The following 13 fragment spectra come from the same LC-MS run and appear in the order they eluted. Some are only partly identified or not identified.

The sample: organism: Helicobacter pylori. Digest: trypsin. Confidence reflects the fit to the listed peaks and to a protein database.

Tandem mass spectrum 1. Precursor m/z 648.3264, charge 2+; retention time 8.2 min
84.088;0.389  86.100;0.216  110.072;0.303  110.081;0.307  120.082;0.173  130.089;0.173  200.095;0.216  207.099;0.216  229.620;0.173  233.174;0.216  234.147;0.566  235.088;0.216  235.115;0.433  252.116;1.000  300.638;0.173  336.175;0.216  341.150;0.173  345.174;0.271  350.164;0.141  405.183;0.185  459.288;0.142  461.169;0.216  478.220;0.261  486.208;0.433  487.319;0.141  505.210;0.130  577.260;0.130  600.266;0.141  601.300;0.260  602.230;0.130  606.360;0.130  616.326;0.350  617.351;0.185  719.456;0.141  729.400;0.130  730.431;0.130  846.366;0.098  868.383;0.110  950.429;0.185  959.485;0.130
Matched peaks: y4 at 459.288, y5 at 606.360, y6 at 719.456, b8 at 950.429, y1-NH3 at 130.089, y8-NH3 at 959.485, imm. F at 120.082
Putative peptide: TAM[+15.9949]QELFLAQK (very likely, 90%)

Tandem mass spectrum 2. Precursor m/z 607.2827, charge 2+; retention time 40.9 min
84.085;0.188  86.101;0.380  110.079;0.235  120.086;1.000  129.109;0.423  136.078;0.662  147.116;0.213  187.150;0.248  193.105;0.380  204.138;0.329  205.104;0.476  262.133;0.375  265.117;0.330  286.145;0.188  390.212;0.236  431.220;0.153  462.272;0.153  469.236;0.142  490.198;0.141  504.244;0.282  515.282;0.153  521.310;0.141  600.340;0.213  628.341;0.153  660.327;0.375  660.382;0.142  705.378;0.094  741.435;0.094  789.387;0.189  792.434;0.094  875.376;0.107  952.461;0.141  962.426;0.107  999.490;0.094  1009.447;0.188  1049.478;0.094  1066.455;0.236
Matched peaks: y1 at 147.116, y2 at 204.138, y3 at 390.212, y4 at 504.244, y6 at 660.327, y7 at 789.387, y8 at 952.461, y9 at 1009.447, y10 at 1066.455, b2 at 205.104, b10-H2O at 1049.478, imm. Y at 136.078
Putative peptide: FGGYEGVNWGK (near certain, 99%)

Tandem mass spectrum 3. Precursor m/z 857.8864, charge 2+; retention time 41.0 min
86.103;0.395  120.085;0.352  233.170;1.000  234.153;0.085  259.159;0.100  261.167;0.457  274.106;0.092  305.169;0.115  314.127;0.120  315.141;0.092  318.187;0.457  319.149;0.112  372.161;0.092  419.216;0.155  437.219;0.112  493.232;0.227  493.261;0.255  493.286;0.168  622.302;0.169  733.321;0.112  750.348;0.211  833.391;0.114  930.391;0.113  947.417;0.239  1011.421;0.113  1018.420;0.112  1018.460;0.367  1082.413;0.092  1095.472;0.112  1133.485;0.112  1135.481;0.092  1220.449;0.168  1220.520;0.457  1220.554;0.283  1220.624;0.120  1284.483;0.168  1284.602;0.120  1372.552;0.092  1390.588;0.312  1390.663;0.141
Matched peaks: y4 at 493.261, y5 at 622.302, y6 at 750.348, y8 at 1011.421, y11 at 1284.483, b2 at 261.167, b3 at 318.187, y2-NH3 at 305.169, y3-NH3 at 419.216, y6-NH3 at 733.321, y7-CH4SO at 833.391, y11-CH4SO at 1220.554, y13-CH4SO at 1390.663, b9-H2O at 947.417, a1 at 120.085, a2 at 233.170, SDA internal at 274.106, GNF internal at 319.149
Putative peptide: FIGISDANM[+15.9949]QEGNFR (near certain, 99%)

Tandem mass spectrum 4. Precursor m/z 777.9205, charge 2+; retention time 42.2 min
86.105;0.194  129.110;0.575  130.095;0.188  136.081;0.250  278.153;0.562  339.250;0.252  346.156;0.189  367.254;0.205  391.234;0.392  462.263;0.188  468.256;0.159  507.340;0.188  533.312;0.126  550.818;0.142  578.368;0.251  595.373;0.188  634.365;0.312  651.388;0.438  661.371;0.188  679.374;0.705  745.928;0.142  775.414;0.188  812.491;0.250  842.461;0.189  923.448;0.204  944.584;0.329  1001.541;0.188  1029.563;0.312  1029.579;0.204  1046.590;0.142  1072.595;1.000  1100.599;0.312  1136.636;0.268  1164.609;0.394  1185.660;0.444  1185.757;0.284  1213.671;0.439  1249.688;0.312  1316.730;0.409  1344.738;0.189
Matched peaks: y2 at 278.153, y3 at 391.234, y4 at 462.263, b3 at 367.254, b6 at 679.374, b8 at 923.448, b11 at 1164.609, b6-H2O at 661.371, b10-CH4SO at 1029.579, b11-CH4SO at 1100.599, b13-CH4SO at 1344.738, a1 at 129.110, a3 at 339.250, a6 at 651.388, parent-CH4SO 2+ at 745.928
Putative peptide: RPIPNTPM[+15.9949]LGALMK (very likely, 90%)

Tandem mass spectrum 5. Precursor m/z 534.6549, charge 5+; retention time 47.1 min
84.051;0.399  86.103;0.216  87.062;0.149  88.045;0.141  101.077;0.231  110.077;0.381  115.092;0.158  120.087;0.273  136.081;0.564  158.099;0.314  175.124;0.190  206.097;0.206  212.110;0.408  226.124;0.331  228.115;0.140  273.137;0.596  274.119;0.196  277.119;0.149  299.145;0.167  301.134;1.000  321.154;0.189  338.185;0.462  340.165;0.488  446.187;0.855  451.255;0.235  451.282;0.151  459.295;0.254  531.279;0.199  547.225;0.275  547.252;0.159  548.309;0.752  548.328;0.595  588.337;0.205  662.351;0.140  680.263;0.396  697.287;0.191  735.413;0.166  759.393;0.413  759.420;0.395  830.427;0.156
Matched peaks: y1 at 175.124, y2 at 338.185, y3 at 451.255, y4 at 548.328, y5 at 662.351, y6 at 759.420, y7 at 830.427, b2 at 301.134, b5 at 680.263, y1-NH3 at 158.099, y2-NH3 at 321.154, y4-NH3 at 531.279, b3-H2O at 446.187, b4-H2O at 547.225, b4-H2O 2+ at 274.119, a2 at 273.137, PQ internal at 226.124, PQN internal at 340.165
Putative peptide: HYYTDQSSQYPQNLNAPNPLYR (very likely, 90%)

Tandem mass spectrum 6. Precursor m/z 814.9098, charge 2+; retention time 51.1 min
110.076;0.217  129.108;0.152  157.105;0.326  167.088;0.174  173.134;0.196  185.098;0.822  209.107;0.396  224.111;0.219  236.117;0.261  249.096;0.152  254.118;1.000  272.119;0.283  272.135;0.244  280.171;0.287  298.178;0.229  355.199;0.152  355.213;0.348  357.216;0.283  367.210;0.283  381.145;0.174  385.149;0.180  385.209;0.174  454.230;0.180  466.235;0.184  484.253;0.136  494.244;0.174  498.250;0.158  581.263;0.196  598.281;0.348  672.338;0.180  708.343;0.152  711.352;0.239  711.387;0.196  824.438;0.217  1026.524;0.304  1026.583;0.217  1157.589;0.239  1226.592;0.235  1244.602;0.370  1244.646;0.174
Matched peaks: y3 at 355.213, y4 at 484.253, y5 at 598.281, y6 at 711.387, y7 at 824.438, y9 at 1026.583, y10 at 1157.589, y11 at 1244.646, b2 at 185.098, b3 at 272.119, b4 at 385.209, y4-H2O at 466.235, y5-NH3 at 581.263, y11-H2O at 1226.592, b2-H2O at 167.088, b3-H2O at 254.118, b4-H2O at 367.210, b5-H2O at 454.230, a4 at 357.216, HA internal at 209.107, PSL-H2O internal at 280.171, PSL internal at 298.178, INEH internal at 494.244
Putative peptide: SPSLSMTTIINEHAK (near certain, 99%)

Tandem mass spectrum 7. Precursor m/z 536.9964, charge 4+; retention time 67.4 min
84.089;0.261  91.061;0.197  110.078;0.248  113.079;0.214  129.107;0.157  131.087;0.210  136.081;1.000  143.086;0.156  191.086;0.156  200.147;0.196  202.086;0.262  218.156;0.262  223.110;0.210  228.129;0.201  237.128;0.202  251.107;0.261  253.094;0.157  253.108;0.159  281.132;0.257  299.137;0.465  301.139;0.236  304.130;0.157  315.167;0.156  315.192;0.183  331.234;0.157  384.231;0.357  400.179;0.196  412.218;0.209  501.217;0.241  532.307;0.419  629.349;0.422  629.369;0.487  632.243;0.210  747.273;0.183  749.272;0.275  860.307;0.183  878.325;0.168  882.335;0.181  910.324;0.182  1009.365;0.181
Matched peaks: y2 at 218.156, y3 at 331.234, y5 at 532.307, y6 at 629.369, y6 2+ at 315.192, y1-H2O at 129.107, b3-H2O at 304.130, a2 at 131.087
Putative peptide: GTYSMEFDHYGEVPSNIAK (toss-up, 60%); else another sequence or form (toss-up, 40%)

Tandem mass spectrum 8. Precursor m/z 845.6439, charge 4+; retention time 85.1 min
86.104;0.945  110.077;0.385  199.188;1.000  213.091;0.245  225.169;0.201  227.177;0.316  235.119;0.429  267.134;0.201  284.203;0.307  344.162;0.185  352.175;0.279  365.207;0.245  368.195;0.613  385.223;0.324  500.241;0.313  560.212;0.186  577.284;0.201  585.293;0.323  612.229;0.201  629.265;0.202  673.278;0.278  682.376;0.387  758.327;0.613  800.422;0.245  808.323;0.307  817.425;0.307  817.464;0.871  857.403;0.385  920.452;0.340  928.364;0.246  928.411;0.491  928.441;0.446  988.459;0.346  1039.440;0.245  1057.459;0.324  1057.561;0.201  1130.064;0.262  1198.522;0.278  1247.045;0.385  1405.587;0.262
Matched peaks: y4 at 500.241, y5 at 629.265, y6 at 758.327, y7 at 857.403, y8 at 928.441, y9 at 1057.459, y20 2+ at 1130.064, y21 2+ at 1198.522, y22 2+ at 1247.045, b2 at 227.177, b3 at 284.203, y3-NH3 at 352.175, y9-H2O at 1039.440, y10-NH3 2+ at 577.284, a2 at 199.188
Putative peptide: IIGVETGGC[+57.0215]PHTAIREDASMNLEAVEEMHGR (very likely, 90%)

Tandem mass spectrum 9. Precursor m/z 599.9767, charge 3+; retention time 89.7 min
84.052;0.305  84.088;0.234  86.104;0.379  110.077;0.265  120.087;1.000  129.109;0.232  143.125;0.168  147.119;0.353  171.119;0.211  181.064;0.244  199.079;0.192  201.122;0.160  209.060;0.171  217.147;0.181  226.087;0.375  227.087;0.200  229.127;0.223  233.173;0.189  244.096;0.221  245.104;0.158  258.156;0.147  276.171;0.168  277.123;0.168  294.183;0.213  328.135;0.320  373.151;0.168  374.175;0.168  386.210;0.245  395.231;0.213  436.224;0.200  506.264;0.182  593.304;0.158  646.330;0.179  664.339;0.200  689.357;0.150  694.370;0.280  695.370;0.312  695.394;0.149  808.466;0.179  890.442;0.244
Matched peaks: y5 at 646.330, y7 at 890.442, b2 at 229.127, b5 at 593.304, b6 at 664.339, y3-H2O at 386.210, b12-NH3 2+ at 689.357, a2 at 201.122
Putative peptide: VEVQHALMPFELQEK (very likely, 90%)

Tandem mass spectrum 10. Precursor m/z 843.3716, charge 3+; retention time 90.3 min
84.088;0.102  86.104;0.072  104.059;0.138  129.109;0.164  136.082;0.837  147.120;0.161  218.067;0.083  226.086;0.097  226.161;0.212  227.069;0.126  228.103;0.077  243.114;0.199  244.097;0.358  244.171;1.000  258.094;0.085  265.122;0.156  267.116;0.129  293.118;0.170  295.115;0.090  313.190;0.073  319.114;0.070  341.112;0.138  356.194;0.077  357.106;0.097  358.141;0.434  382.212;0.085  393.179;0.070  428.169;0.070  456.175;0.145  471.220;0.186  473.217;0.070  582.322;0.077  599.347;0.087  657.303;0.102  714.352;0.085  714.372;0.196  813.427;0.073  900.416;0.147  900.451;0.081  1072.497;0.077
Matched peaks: y2 at 244.171, y5 at 599.347, y6 at 714.372, y7 at 813.427, y8 at 900.451, y10 at 1072.497, b4 at 313.190, b5 at 473.217, y5-NH3 at 582.322, b10-H2O at 900.416, QNI internal at 356.194, DQNI internal at 471.220
Putative peptide: VGVGC[+57.0215]TSLGSMYEDGDSVDQNIPK (very likely, 85%); else another sequence or form (long shot, 15%)

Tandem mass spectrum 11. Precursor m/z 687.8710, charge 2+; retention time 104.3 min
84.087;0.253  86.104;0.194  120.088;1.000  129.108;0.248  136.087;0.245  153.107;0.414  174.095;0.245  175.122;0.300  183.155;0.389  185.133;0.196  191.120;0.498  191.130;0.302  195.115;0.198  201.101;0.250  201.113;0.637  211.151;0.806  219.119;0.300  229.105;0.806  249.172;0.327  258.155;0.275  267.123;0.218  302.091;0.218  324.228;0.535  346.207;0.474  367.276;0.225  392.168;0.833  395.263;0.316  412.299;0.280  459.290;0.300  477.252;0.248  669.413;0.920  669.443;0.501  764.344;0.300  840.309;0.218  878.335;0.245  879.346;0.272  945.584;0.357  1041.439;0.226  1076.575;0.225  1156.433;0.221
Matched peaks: y3 at 346.207, y4 at 459.290, y6 at 669.443, y8 at 945.584, y9 at 1076.575, y2-NH3 at 258.155
Putative peptide: NSPMYIPLIAQK (very likely, 90%)

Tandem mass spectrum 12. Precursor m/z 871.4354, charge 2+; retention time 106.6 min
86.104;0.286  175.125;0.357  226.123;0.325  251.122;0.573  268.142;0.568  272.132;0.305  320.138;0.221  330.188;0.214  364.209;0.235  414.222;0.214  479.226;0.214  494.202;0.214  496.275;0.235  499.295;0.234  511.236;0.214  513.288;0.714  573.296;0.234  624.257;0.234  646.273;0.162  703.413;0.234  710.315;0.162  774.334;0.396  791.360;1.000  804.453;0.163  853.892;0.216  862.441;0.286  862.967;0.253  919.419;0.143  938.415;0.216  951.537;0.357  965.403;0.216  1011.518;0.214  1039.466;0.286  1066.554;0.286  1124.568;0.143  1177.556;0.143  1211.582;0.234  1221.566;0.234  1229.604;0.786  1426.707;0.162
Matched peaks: y1 at 175.125, y6 at 703.413, y7 at 804.453, y8 at 951.537, y9 at 1066.554, y10 at 1229.604, b4 at 513.288, b6 at 791.360, b7 at 938.415, b8 at 1039.466, y2-NH3 at 272.132, y5-NH3 at 573.296, y10-H2O at 1211.582, b2-NH3 at 268.142, b6-NH3 at 774.334, b8-H2O 2+ at 511.236, b10-H2O at 1221.566, parent-H2O 2+ at 862.441, parent-NH3 2+ at 862.967
Putative peptide: QRLDYDFTLSLTNR (very likely, 90%)

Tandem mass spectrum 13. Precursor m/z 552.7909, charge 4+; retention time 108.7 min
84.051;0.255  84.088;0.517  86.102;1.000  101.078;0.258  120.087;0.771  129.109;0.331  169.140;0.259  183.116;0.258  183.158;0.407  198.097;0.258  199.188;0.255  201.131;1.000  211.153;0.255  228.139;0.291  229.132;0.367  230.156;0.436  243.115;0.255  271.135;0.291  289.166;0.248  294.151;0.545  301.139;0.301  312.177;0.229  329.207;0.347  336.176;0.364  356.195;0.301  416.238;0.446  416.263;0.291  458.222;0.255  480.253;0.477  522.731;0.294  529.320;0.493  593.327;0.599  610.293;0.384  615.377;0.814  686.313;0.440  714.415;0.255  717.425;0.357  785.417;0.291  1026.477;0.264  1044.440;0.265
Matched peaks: y2 at 294.151, y4 at 480.253, y5 at 593.327, b3 at 301.139, b6 at 686.313, b8 2+ at 458.222, b9 at 1044.440, b9 2+ at 522.731, y4-CH4SO at 416.238, y5-CH4SO at 529.320, b9-H2O at 1026.477
Putative peptide: KGDFTHQTELFTPILSVM[+15.9949]K (very likely, 90%)